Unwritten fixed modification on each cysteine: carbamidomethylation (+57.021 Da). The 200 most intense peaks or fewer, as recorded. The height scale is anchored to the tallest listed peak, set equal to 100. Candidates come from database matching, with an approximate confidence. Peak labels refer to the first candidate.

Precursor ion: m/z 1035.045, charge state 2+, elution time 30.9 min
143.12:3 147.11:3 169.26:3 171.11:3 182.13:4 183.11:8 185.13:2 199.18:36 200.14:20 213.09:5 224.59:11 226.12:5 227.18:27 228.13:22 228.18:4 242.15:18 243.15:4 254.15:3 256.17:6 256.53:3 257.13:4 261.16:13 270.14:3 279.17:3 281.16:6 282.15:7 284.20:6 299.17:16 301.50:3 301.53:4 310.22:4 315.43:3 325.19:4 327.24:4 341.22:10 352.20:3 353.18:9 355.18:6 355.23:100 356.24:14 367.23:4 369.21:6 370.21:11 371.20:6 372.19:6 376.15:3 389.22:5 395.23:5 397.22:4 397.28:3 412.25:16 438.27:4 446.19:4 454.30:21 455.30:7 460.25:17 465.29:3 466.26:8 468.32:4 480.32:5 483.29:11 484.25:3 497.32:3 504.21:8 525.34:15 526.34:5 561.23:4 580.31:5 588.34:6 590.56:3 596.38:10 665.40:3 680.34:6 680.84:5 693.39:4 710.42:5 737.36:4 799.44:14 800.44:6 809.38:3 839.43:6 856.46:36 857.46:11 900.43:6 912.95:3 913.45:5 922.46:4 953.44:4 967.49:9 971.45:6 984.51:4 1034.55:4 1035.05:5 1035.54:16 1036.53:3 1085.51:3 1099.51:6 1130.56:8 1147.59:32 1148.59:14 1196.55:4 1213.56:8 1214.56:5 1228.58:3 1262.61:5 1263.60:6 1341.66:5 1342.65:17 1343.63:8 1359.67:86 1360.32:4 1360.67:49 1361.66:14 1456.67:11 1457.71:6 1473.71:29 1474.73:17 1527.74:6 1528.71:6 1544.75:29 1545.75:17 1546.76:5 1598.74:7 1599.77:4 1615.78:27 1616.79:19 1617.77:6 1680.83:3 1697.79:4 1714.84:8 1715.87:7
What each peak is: 143.12 (internal VA-CO) | 147.11 (y(1)) | 171.11 (internal VA) | 199.18 (a(2)) | 200.14 (internal KA) | 213.09 (internal PD) | 227.18 (b(2)) | 228.13 (internal QV) | 228.18 (b(2) iso1) | 242.15 (internal IQ) | 243.15 (y(2)-H2O) | 257.13 (internal AAN) | 261.16 (y(2)) | 299.17 (internal QVA) | 327.24 (a(3)) | 341.22 (internal IQV) | 355.23 (b(3)) | 356.24 (b(3) iso1) | 370.21 (internal QVAA) | 371.20 (y(3)-H2O) | 372.19 (y(3)-NH3) | 376.15 (internal PDY) | 389.22 (y(3)) | 397.22 (internal GPNK) | 412.25 (internal IQVA) | 454.30 (b(4)) | 460.25 (y(4)) | 484.25 (y(9)-NH3^2) | 504.21 (internal PDYQ) | 525.34 (b(5)) | 526.34 (b(5) iso1) | 561.23 (internal PDYQG) | 588.34 (y(5)) | 596.38 (b(6)) | 680.34 (y(12)^2) | 680.84 (y(12)^2 iso1) | 693.39 (b(7)-NH3) | 710.42 (b(7)) | 737.36 (y(13)^2) | 799.44 (y(7)) | 800.44 (y(7) iso1) | 839.43 (y(8)-NH3) | 856.46 (y(8)) | 857.46 (y(8) iso1) | 912.95 (y(17)-H2O^2) | 913.45 (y(17)-NH3^2) | 967.49 (y(9)-NH3) | 984.51 (y(9)) | 1035.05 (p^2) | 1130.56 (y(10)-NH3) | 1147.59 (y(10)) | 1148.59 (y(10) iso1) | 1262.61 (y(11)) | 1341.66 (y(12)-H2O) | 1342.65 (y(12)-NH3) | 1359.67 (y(12)) | 1360.67 (y(12) iso1) | 1361.66 (y(12) iso2) | 1456.67 (y(13)-NH3) | 1473.71 (y(13)) | 1527.74 (y(14)-NH3) | 1544.75 (y(14)) | 1545.75 (y(14) iso1) | 1546.76 (y(14) iso2) | 1598.74 (y(15)-NH3) | 1615.78 (y(15)) | 1616.79 (y(15) iso1) | 1714.84 (y(16))
Proposed sequence: LIQVAANPDYQGPNKAQNK
Conf.: firm
Chemical formula: C90H145N27O29; Theoretical neutral mass: 2068.0702 Da; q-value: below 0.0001; Order taken from the database: P13-N14

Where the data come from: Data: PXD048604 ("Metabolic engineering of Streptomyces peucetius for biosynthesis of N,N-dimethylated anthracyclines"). The origin of the sample is Streptomyces peucetius subsp. caesius. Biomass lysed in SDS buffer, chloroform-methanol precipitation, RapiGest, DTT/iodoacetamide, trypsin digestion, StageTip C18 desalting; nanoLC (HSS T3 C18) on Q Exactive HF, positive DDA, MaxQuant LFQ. The proteins had been digested by trypsin. For these measurements the instrument was Q Exactive HF and fragmentation was done by HCD.